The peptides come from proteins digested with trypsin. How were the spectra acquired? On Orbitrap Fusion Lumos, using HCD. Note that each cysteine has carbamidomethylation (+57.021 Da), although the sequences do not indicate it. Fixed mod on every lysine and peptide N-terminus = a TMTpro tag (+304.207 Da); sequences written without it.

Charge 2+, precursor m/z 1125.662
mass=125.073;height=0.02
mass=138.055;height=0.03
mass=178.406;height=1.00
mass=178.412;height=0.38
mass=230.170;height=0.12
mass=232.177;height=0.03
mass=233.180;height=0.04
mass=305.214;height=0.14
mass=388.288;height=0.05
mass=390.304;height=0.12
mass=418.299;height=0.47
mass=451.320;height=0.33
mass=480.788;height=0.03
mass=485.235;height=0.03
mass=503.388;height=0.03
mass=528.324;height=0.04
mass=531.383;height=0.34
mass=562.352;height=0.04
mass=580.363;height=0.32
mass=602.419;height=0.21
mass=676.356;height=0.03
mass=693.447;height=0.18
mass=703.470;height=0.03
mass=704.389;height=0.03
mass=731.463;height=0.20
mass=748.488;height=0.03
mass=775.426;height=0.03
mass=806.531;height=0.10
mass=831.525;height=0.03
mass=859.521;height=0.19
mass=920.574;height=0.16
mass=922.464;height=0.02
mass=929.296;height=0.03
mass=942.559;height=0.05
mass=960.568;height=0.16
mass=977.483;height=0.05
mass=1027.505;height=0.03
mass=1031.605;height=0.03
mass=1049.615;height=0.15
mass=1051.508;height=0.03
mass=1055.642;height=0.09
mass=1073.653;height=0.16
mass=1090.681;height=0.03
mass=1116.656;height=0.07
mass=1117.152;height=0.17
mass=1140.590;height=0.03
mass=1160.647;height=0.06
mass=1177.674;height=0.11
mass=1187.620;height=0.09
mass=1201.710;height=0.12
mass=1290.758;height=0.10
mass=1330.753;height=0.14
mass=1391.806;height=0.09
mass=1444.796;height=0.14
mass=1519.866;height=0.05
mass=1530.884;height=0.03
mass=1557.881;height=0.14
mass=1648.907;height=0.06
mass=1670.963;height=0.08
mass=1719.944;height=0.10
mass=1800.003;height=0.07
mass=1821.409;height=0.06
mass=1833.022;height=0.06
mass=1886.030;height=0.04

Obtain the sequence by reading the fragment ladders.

The precursor's neutral mass is 2249.309 Da, given m/z 1125.662 and charge 2+.

Here is the y series, read from the C-terminus and starting from water plus a proton (19.018):
y1 451.320: +432.302 = K(+304.21)
y2 580.363: +129.043 = E
y3 693.447: +113.084 = L/I
y4 806.531: +113.084 = L/I
y5 920.574: +114.043 = N
y6 1049.615: +129.041 = E
y7 1177.674: +128.059 = Q
y8 1290.758: +113.084 = L/I
y9 1391.806: +101.048 = T
y10 1519.866: +128.060 = Q
y11 1648.907: +129.041 = E
y12 1719.944: +71.037 = A
y13 1833.022: +113.078 = L/I
From the last y ion to the whole peptide (MH+): 417.29 = L/I with the terminal +304.21

b ladder, read from the N-terminal end, beginning with a proton (1.007):
b1 418.299: +417.292 = L/I with the terminal +304.21
b2 531.383: +113.084 = L/I
b3 602.419: +71.036 = A
b4 731.463: +129.044 = E
b5 859.521: +128.058 = Q
b6 960.568: +101.047 = T
b7 1073.653: +113.085 = L/I
b8 1201.710: +128.057 = Q
b9 1330.753: +129.043 = E
b10 1444.796: +114.043 = N
b11 1557.881: +113.085 = L/I
b12 1670.963: +113.082 = L/I
b13 1800.003: +129.040 = E
Remainder from the last b ion to MH+ minus water: 432.30 = K(+304.21)

LIAEQTLQENLIEK, calculated mass 2249.313 Da, is the peptide that was matched. Note that the steps do not separate L from I.

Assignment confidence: 0.99
Interpreted peaks: y1 = 451.320, y2 = 580.363, y3 = 693.447, y4 = 806.531, y5 = 920.574, y6 = 1049.615, y7 = 1177.674, y8 = 1290.758, y9 = 1391.806, y10 = 1519.866, y11 = 1648.907, y12 = 1719.944, y13 = 1833.022, b1 = 418.299, b2 = 531.383, b3 = 602.419, b4 = 731.463, b5 = 859.521, b6 = 960.568, b7 = 1073.653, b8 = 1201.710, b9 = 1330.753, b10 = 1444.796, b11 = 1557.881, b12 = 1670.963, b13 = 1800.003, y2-H2O = 562.352, y6-H2O = 1031.605, y7-NH3 = 1160.647, b6-H2O = 942.559, b7-H2O = 1055.642, a1 = 390.304, a2 = 503.388, a4 = 703.470, a5 = 831.525, precursor-H2O^2 = 1116.656, precursor-NH3^2 = 1117.152, int(LQEN) = 485.235, cleaved tag = 305.214